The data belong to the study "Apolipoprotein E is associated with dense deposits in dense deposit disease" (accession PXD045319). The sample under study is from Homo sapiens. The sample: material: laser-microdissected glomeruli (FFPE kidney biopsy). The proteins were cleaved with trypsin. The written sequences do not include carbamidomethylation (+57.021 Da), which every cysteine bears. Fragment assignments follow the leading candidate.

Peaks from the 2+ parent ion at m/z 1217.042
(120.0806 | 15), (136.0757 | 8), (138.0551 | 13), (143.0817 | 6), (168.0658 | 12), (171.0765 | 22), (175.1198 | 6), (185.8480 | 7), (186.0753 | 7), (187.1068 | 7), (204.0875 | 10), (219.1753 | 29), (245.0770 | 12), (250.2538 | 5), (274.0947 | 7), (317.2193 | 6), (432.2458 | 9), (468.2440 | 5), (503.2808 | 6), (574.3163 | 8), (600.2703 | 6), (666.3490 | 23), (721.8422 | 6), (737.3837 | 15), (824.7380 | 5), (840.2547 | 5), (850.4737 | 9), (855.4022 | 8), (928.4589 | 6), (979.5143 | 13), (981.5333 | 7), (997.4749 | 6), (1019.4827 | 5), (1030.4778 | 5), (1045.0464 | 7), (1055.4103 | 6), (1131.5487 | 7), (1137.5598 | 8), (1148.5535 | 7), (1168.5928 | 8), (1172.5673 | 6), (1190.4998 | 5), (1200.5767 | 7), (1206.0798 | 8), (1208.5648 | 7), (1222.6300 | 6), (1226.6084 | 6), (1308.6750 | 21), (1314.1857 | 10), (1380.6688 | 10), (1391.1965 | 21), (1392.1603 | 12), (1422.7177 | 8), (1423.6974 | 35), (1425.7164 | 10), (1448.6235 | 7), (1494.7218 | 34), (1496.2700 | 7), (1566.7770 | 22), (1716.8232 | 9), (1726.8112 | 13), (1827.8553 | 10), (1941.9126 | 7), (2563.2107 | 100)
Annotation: {"317.2193": "y3 +VAK", "432.2458": "y4 +D", "503.2808": "y5 +A", "666.3490": "y6 +Y", "737.3837": "y7 +A", "850.4737": "y8 +L", "979.5143": "y9 +E", "1308.6750": "y12 +SEI", "1423.6974": "y13 +D", "1494.7218": "y14 +A", "245.0770": "b2 +DE", "120.0806": "imm. F", "136.0757": "imm. Y"}
Likeliest peptide: DEFTNTCAADSEIELAYADVAK
Assignment confidence: very strong
PTMs: only the fixed ones | Theoretical neutral mass: 2432.0690 Da | Matched intensity: 28% | Cleavages seen: 11 of 21 | Source protein: Chloride intracellular channel protein 5 (CLIC5, Q9NZA1) | Protein's organism: Homo sapiens | Measured neutral mass: 2432.069 Da